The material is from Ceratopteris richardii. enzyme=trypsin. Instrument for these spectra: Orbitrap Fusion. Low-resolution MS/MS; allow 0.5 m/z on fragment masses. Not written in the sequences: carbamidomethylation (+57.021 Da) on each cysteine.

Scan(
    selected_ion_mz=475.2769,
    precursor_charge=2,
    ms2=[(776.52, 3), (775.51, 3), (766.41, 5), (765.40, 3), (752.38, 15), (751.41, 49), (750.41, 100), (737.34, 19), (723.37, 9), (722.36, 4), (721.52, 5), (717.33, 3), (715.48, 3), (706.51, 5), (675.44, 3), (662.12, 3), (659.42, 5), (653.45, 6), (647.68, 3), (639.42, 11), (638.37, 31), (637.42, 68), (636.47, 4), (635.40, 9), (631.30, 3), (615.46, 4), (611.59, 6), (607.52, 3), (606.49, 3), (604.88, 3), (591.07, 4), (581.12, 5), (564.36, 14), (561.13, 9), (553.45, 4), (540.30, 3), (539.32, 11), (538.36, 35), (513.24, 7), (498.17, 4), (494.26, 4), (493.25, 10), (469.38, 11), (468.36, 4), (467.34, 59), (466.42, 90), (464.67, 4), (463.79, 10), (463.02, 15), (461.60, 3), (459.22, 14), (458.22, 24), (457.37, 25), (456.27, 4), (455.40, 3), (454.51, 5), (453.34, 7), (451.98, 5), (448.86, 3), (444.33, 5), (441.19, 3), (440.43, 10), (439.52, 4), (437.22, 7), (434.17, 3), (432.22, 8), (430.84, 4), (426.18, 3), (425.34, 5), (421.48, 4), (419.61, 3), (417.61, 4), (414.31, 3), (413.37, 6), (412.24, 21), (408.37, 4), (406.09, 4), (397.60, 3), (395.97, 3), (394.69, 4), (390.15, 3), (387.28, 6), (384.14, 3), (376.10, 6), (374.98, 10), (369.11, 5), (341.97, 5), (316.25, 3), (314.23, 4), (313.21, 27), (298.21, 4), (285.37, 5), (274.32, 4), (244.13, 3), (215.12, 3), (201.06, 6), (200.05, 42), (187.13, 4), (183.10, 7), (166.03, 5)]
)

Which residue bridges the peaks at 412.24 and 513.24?
The distance between the peaks is 101.00, which fits the residue mass of threonine (T), 101.05.

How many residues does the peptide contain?
The peptide is 8 residues long.

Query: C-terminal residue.
R = arginine.

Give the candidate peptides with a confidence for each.
AQIVTYVR
Match probability: 0.99

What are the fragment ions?
437.22: y3, 538.36: y4, 637.42: y5, 750.41: y6, 200.05: b2, 313.21: b3, 412.24: b4, 513.24: b5, 775.51: b7, 183.10: b2-17, 466.42: precursor-18(2+), 413.37: b4 iso1, 539.32: y4 iso1, 638.37: y5 iso1, 751.41: y6 iso1